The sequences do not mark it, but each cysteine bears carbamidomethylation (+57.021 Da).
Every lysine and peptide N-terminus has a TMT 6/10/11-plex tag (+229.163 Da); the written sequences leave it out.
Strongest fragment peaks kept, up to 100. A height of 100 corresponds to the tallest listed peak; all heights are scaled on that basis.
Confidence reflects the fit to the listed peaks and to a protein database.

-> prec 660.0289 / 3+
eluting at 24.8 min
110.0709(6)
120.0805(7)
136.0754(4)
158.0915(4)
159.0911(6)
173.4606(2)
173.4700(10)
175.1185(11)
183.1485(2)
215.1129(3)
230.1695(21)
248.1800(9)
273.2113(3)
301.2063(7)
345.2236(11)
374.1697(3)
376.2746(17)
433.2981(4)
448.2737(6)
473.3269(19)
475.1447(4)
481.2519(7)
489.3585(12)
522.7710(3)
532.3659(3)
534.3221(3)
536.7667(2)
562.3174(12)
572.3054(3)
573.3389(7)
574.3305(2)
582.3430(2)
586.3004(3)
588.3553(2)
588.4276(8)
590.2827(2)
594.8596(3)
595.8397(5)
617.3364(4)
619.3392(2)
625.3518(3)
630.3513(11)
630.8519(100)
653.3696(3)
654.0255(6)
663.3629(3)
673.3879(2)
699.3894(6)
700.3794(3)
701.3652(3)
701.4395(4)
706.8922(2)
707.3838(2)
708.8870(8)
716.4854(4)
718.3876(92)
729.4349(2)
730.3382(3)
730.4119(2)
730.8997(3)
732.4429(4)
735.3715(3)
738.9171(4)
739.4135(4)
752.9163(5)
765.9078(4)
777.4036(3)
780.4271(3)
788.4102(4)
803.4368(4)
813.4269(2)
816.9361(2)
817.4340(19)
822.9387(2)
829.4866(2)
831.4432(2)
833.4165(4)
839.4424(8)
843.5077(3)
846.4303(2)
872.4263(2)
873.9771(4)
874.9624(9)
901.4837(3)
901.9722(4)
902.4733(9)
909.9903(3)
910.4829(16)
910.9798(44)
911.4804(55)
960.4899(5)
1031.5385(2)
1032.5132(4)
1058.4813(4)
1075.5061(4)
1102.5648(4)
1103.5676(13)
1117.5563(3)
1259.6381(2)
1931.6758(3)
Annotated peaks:
* 175.1185 = y1 +R
* 345.2236 = y3 +LG
* 718.3876 = y6 +PFE
* 833.4165 = y7 +D
* 595.8397 = y8^2 +K
* 708.8870 = y10^2 +PE
* 765.9078 = y11^2 +N
* 839.4424 = y12^2 +F
* 301.2063 = b1 +A
* 448.2737 = b2 +F
* 562.3174 = b3 +N
* 788.4102 = b5 +PE
* 573.3389 = b6^2 +K
* 630.8519 = b7^2 +D
* 752.9163 = b9^2 +PF
* 817.4340 = b10^2 +E
* 873.9771 = b11^2 +L
* 158.0915 = y1-17
* 215.1129 = y2-17
* 700.3794 = y6-18
* 701.3652 = y6-17
* 273.2113 = a1
* 534.3221 = a3
* 654.0255 = parent-18^3
* 374.1697 = int PFE
* 699.3894 = int PEKD
* 120.0805 = imm. F
* 230.1695 = tag ion
Candidate: AFNPEKDPFELGR, near certain, 99%
Calculated mass: 1977.0726 Da
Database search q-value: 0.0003
Precursor neutral mass: 1977.065 Da
Order not fixed by the main ion series: P4-E5, P8-F9

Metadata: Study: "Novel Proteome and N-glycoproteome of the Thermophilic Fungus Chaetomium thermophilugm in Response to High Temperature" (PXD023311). The sample was taken from Thermochaetoides thermophila. Experimental condition: strain: CGMCC 3.17990; material: mycelium; medium: CCM medium; time: 3 days growth; temperature: 30, 50 and 55 °C mixed in one TMT set; fraction: 4. Digestion was done with trypsin. The instrument in this experiment was Q Exactive Plus; ions were fragmented by HCD.